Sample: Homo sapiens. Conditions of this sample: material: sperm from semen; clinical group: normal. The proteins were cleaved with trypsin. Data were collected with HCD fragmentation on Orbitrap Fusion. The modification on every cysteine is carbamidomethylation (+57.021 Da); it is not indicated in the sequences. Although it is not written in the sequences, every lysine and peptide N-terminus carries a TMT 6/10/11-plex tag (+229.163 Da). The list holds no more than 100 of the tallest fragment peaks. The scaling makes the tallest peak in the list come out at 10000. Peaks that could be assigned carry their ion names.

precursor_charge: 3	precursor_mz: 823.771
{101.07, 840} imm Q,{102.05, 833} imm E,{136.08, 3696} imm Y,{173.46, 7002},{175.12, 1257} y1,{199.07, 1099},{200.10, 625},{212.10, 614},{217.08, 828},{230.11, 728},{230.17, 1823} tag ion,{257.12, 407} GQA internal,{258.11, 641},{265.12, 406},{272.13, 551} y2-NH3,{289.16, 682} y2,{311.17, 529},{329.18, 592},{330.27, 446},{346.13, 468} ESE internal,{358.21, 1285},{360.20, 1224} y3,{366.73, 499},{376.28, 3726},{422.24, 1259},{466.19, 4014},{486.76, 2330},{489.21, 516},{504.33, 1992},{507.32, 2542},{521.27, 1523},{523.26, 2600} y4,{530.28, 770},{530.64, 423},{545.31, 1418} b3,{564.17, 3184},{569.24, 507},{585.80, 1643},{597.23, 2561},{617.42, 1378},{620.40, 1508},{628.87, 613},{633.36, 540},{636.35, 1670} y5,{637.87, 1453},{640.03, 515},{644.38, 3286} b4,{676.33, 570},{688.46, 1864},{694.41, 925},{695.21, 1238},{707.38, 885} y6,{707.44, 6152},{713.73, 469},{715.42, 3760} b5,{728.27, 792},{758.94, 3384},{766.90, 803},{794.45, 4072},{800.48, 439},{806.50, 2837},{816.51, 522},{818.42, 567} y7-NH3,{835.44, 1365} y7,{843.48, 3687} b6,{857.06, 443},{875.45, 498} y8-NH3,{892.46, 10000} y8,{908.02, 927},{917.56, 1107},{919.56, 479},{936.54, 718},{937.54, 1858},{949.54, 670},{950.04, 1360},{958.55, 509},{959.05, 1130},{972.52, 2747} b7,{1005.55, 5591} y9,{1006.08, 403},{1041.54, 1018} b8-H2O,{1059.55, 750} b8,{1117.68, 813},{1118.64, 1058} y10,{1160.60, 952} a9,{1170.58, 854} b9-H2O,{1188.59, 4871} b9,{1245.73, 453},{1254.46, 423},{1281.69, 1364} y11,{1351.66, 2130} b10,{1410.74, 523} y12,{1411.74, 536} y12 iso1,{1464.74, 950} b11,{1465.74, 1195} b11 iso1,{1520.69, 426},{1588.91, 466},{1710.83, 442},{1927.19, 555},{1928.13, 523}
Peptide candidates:
* LSDVAQESEYLIGQALYANR	high, 90%
Modified residues: only the fixed ones
Explained intensity: 43%
Cleavages seen: 17 of 19
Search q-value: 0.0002
Observed mass: 2468.291 Da